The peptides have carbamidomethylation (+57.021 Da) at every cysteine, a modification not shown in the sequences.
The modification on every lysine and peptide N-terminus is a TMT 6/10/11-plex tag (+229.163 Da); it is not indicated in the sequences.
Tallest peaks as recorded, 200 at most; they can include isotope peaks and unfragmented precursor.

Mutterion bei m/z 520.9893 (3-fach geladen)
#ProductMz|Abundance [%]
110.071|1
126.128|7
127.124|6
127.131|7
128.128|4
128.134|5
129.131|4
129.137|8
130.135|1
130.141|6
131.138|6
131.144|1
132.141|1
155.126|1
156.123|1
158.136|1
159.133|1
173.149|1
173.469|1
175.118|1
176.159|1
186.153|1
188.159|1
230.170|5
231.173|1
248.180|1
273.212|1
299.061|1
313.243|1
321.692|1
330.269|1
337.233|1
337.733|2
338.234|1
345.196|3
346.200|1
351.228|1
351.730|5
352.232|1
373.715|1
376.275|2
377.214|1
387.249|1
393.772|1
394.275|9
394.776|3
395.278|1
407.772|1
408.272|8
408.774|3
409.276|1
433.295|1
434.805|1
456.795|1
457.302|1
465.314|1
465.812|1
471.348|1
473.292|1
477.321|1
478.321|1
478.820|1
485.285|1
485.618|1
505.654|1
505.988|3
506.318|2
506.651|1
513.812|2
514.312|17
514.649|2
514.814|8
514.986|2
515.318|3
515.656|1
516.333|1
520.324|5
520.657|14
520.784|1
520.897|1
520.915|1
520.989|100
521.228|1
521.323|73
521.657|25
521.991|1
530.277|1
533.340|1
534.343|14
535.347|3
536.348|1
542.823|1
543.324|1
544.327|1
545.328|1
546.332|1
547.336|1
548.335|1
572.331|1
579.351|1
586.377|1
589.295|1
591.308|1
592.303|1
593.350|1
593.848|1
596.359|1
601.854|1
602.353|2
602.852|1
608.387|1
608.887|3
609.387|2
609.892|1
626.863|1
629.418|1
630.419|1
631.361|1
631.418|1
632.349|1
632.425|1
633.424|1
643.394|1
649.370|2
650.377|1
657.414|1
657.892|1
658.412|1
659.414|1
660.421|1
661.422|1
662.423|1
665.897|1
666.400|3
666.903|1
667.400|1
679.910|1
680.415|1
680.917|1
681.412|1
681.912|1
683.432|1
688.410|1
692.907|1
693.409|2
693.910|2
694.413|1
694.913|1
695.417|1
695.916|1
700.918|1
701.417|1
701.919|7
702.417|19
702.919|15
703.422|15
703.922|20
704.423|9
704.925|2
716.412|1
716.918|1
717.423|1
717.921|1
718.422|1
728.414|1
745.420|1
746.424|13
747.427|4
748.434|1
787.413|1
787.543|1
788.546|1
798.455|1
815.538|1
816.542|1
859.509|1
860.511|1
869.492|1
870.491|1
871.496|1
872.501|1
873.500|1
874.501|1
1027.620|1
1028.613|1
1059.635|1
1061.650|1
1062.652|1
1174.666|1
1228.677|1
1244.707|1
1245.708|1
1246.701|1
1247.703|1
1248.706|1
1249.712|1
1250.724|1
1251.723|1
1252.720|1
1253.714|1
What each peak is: [(376.275, "y1"), (477.321, "y2"), (534.343, "y3"), (649.370, "y4"), (746.424, "y5"), (373.715, "y5^2"), (859.509, "y6"), (608.887, "y7^2"), (345.196, "b1"), (351.730, "b2^2"), (815.538, "b3"), (408.272, "b3^2"), (456.795, "b4^2"), (1027.620, "b5"), (514.312, "b5^2"), (542.823, "b6^2"), (593.350, "b7^2"), (516.333, "y3-18"), (631.361, "y4-18"), (632.349, "y4-17"), (728.414, "y5-18"), (787.543, "a3"), (514.986, "p-18^3"), (520.989, "p^3"), (471.348, "internal-KI"), (230.170, "whole tag"), (126.128, "tag reporter"), (127.124, "tag reporter"), (127.131, "tag reporter"), (128.128, "tag reporter"), (128.134, "tag reporter"), (129.131, "tag reporter"), (129.137, "tag reporter"), (130.135, "tag reporter"), (130.141, "tag reporter"), (131.138, "tag reporter"), (131.144, "tag reporter"), (132.141, "tag reporter 13C"), (231.173, "whole tag 13C"), (346.200, "b1 13C"), (352.232, "b2^2 13C"), (408.774, "b3^2 13C"), (409.276, "b3^2 13C2"), (457.302, "b4^2 13C"), (514.814, "b5^2 13C"), (515.318, "p-18^3 13C"), (515.656, "p-18^3 13C2"), (521.323, "p^3 13C"), (521.657, "p^3 13C2"), (521.991, "p^3 13C3"), (535.347, "y3 13C"), (536.348, "y3 13C2"), (543.324, "b6^2 13C"), (593.848, "b7^2 13C"), (609.387, "y7^2 13C"), (609.892, "y7^2 13C2"), (650.377, "y4 13C"), (747.427, "y5 13C"), (748.434, "y5 13C2"), (788.546, "a3 13C"), (816.542, "b3 13C"), (860.511, "y6 13C")]
Assignment: DKIPDGTK
Estimated confidence: 0.99
Modified residues: only the fixed ones | Elemental formula: C61[13C]12H124N13[15N]3O20 | Theoretical neutral mass: 1559.9491 Da | Mass error: -2.0 ppm | Bond coverage: 7 of 7 | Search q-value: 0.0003 | Protein: threonine--tRNA ligase (CTHT_0048800, G0SB41) | Protein positions: 233-240 | Organism: Chaetomium thermophilum

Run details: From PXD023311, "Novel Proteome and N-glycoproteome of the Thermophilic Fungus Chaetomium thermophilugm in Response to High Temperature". organism=Thermochaetoides thermophila. Experimental condition: strain: CGMCC 3.17990; material: mycelium; medium: CCM medium; time: 3 days growth; temperature: 30, 50 and 55 °C mixed in one TMT set; fraction: 1. Digestion protease: trypsin. Acquisition details: instrument Q Exactive Plus, fragmentation HCD.